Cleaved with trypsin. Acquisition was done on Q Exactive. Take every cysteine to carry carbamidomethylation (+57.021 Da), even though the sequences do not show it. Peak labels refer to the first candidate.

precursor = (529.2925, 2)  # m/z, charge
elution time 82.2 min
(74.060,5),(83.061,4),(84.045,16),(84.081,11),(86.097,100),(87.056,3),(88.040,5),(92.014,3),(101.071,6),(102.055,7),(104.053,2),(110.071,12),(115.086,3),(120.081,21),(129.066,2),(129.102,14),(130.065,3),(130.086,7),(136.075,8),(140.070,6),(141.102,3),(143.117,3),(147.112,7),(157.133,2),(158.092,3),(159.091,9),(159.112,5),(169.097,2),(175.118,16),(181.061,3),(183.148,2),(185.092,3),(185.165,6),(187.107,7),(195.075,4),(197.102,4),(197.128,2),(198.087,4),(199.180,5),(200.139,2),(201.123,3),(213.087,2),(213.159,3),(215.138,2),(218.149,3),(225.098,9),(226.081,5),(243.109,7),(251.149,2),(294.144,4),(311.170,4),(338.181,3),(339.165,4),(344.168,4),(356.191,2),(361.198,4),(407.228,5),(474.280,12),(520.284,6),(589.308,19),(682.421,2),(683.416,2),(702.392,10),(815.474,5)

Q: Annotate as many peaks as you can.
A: 175.118 is y_1 | 361.198 is y_2 | 474.280 is y_3 | 589.308 is y_4 | 702.392 is y_5 | 815.474 is y_6 | 243.109 is b_2 | 356.191 is b_3 | 158.092 is y_1-NH3 | 344.168 is y_2-NH3 | 225.098 is b_2-H2O | 226.081 is b_2-NH3 | 338.181 is b_3-H2O | 339.165 is b_3-NH3 | 101.071 is a_1 | 520.284 is parent-H2O++ | 84.045 is immonium Q-NH3 | 86.097 is immonium L/I | 87.056 is immonium N | 88.040 is immonium D | 159.091 is immonium W

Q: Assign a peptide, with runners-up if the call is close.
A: QNLIDLWR
Confidence in the match: 0.99

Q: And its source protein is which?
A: glycine--tRNA ligase (PANT1444_LOCUS16944, A0A7S0HU55), residues 66 to 73.

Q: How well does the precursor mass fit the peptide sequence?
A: Since the calculated m/z is 529.2931, the error works out to -1.1 ppm.

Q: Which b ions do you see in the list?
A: b2 and b3.

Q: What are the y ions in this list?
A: y1, y2, y3, y4, y5 and y6.